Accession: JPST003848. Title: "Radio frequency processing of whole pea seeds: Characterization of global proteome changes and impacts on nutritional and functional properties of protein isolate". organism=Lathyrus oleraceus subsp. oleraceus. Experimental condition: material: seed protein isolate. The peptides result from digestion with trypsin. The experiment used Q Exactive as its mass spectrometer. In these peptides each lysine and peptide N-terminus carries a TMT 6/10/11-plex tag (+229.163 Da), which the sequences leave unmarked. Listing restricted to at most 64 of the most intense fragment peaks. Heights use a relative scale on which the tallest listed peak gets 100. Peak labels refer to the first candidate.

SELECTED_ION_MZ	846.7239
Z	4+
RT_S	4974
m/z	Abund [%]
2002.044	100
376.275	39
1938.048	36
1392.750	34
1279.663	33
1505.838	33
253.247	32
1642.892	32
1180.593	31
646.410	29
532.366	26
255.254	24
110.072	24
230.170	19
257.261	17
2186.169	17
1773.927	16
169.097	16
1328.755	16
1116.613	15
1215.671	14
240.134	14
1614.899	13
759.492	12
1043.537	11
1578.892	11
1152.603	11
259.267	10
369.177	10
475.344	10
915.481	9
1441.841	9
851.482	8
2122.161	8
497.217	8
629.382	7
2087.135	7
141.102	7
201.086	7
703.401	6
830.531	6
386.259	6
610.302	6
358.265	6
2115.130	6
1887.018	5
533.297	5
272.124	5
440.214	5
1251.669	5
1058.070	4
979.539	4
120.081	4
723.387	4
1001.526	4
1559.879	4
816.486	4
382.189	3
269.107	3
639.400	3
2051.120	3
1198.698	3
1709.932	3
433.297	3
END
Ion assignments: 2002.044 -> b16 | 376.275 -> y1 | 1938.048 -> b16-CH4SO | 1392.750 -> b11 | 1279.663 -> b10 | 1505.838 -> b12 | 1642.892 -> b13 | 1180.593 -> b9 | 646.410 -> y4 | 532.366 -> y3 | 110.072 -> H immonium | 230.170 -> whole tag | 2186.169 -> b18 | 1773.927 -> b14 | 169.097 -> internal AP | 1328.755 -> b11-CH4SO | 1215.671 -> b10-CH4SO | 240.134 -> internal APA | 1614.899 -> a13 | 759.492 -> y5 | 1043.537 -> b8 | 1578.892 -> b13-CH4SO | 1152.603 -> a9 | 369.177 -> internal PAAE | 475.344 -> y2 | 915.481 -> b7 | 1441.841 -> b12-CH4SO | 851.482 -> b7-CH4SO | 2122.161 -> b18-CH4SO | 497.217 -> internal HMLD | 629.382 -> y4-NH3 | 2087.135 -> a17 | 141.102 -> internal AP-CO | 201.086 -> internal AE | 703.401 -> b5 | 830.531 -> y6 | 386.259 -> b2 | 358.265 -> a2 | 2115.130 -> b17 | 1887.018 -> b15 | 533.297 -> b3 | 272.124 -> internal AAE | 440.214 -> internal PAAEA | 1251.669 -> a10 | 1058.070 -> b17++ | 979.539 -> b8-CH4SO | 1001.526 -> b16++ | 382.189 -> internal LHM | 269.107 -> internal HM | 639.400 -> b5-CH4SO | 2051.120 -> b17-CH4SO | 1198.698 -> y10 | 1709.932 -> b14-CH4SO
Ranking: {"GVM[Oxidation]LGPDQHVILHMLDIAPAAEALNGVK": 0.99}
Molecular formula: C145[13C]8H253N37[15N]2O42S2
Share of listed intensity explained: 86%
Backbone bonds with an ion: 21 of 27
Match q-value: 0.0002
Protein's organism: Pisum sativum
Observed mass: 3382.866 Da
Order not fixed by the main ion series: G1-V2, L4-G5, P6-D7, P19-E22